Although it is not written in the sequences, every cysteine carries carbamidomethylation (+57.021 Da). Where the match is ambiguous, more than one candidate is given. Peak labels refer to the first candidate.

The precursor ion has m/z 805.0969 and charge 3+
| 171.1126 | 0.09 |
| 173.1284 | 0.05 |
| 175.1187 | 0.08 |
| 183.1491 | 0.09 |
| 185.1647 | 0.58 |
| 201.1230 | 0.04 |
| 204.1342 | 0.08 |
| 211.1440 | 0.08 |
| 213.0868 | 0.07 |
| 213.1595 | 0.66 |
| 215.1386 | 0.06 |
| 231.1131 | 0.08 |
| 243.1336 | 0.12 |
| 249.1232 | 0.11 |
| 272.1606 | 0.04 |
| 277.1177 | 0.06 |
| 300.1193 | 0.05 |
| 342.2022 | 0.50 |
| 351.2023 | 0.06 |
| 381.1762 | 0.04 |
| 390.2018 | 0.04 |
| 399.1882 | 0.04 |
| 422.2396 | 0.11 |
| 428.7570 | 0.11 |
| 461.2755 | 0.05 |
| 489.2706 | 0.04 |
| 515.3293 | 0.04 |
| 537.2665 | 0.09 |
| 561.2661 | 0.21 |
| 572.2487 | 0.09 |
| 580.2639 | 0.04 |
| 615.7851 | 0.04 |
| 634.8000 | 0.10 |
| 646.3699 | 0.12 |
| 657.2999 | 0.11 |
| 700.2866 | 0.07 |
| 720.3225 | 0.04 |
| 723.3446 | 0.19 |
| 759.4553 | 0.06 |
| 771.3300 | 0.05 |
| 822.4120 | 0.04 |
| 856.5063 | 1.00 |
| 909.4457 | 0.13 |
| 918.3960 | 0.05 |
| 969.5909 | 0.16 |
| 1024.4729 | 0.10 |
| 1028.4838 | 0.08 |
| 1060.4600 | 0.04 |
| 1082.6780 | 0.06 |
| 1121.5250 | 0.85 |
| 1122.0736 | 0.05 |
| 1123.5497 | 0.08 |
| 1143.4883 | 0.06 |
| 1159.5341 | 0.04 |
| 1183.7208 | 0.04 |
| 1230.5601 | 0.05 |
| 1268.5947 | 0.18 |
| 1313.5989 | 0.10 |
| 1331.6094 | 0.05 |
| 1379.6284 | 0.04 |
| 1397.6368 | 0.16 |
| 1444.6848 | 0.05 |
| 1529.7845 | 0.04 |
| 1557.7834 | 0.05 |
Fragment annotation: 175.1187 (y1 +R), 515.3293 (y4 +QVI), 646.3699 (y5 +M), 759.4553 (y6 +L), 856.5063 (y7 +P), 428.7570 (y7++), 969.5909 (y8 +L), 1082.6780 (y9 +L), 1183.7208 (y10 +T), 171.1126 (b2 +AV), 272.1606 (b3 +T), 1028.4838 (b10), 580.2639 (b11++ +M), 1230.5601 (b12 +A), 615.7851 (b12++), 1331.6094 (b13 +T), 1444.6848 (b14 +L), 1557.7834 (b15 +L), 1313.5989 (b13-H2O), 657.2999 (b13-H2O++), 1529.7845 (a15)
Putative IDs: {"AVTGMERGPEMATLLPLMQVIR": 0.99}
Formula: C104H181N29O30S3 | Calculated monoisotopic mass: 2412.2691 Da | Error: -0.1 ppm | Backbone bonds with an ion: 12 of 21 | From protein: Glutamate--tRNA ligase 1 (gltX1, Q5LWB2) | Species: Ruegeria pomeroyi | Order not shown by the fragments: A1-V2, G4-E10, Q19-I21
Likely co-fragmented peptide: VLEFPDSVWDAFGK (2+), giving 204.1342 (y2), 213.1595 (b2), 342.2022 (b3), 351.2023 (y3), 422.2396 (y4), 489.2706 (b4), 537.2665 (y5), 723.3446 (y6), 822.4120 (y7), 909.4457 (y8), 1024.4729 (y9), 1121.5250 (y10), 1268.5947 (y11), 1397.6368 (y12)

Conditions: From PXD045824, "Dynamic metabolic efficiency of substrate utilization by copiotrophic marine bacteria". The study covers Alteromonas macleodii and Ruegeria pomeroyi DSS-3. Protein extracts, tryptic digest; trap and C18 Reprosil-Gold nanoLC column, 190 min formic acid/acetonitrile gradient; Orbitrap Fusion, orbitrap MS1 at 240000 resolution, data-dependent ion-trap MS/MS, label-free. Sample details: strain: DSS-3; material: cells; medium: glucose + acetate. Digestion protease: trypsin. Instrument used: Orbitrap Fusion.